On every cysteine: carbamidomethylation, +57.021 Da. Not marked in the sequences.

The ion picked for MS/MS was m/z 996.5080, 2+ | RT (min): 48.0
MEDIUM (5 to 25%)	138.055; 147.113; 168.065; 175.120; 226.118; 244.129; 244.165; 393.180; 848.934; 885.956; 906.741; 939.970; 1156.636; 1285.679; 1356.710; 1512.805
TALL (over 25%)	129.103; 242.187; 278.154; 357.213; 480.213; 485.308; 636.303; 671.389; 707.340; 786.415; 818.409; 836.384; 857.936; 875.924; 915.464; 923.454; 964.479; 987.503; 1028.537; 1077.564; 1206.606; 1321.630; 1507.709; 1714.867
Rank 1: LKDKWDELKEAGVSDMK
Reliability: 0.99
Next best: nothing close
Modified residues: none
Calculated mass: 1991.0034 Da
Error: -1.0 ppm
Matched intensity: 93%
Bonds covered: 15 of 16
Protein match: Podocalyxin (PODXL, O00592)
Residues: 428-444
Order not fixed by the main ion series: G12-V13
Ions assigned: 147.113 -> y1, 278.154 -> y2, 393.180 -> y3, 480.213 -> y4, 636.303 -> y6, 707.340 -> y7, 836.384 -> y8, 964.479 -> y9, 1077.564 -> y10, 1206.606 -> y11, 1321.630 -> y12, 1507.709 -> y13, 818.409 -> y14++, 875.924 -> y15++, 939.970 -> y16++, 242.187 -> b2, 357.213 -> b3, 485.308 -> b4, 671.389 -> b5, 786.415 -> b6, 915.464 -> b7, 1028.537 -> b8, 1156.636 -> b9, 1285.679 -> b10, 1356.710 -> b11, 1512.805 -> b13, 1714.867 -> b15, 857.936 -> b15++, 923.454 -> b16++, 129.103 -> y1-H2O, 848.934 -> b15-H2O++, 987.503 -> prec-H2O++, 244.129 -> int KD

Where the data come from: Taxon: Homo sapiens. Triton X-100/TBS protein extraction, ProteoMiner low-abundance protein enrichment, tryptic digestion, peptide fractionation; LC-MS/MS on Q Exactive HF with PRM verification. Conditions of this sample: material: kidney tissue; method: LC-MS/MS, Q Exactive HF. The digest was prepared with trypsin. The fragmentation method was HCD.